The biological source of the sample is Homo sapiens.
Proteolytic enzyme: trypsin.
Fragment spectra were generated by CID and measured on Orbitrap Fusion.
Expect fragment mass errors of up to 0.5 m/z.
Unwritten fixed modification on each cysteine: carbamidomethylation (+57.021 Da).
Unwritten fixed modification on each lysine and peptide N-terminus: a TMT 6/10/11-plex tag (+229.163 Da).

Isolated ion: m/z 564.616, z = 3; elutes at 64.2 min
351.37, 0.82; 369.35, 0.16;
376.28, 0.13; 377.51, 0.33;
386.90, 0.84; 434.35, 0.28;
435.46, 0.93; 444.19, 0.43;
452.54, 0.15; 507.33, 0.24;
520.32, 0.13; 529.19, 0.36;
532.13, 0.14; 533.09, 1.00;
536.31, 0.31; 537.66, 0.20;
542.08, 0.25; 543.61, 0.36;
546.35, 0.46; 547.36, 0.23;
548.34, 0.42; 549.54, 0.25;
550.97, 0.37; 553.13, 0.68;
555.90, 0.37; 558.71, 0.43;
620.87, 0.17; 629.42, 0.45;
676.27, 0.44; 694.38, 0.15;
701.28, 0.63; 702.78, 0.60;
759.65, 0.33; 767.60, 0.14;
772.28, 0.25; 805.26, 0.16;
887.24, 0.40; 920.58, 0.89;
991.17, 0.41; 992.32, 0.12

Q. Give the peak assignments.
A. [(351.37, "y5(2+)"), (386.90, "y6(2+)"), (434.35, "b2"), (435.46, "y3"), (444.19, "y7(2+)"), (520.32, "a3"), (548.34, "b3"), (558.71, "prec-H2O(3+)"), (629.42, "b9(2+)"), (676.27, "b4"), (701.28, "y5"), (702.78, "b10(2+)"), (759.65, "b11(2+)"), (772.28, "y6"), (805.26, "b5"), (920.58, "b6")]

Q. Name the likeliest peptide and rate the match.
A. FGNQEDAHEFLR - high

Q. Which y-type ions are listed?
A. y3, y5, y6 and y7.

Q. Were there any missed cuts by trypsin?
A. No missed sites.

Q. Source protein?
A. Ubiquitin carboxyl-terminal hydrolase 36 (USP36, Q9P275), residues 203 to 214.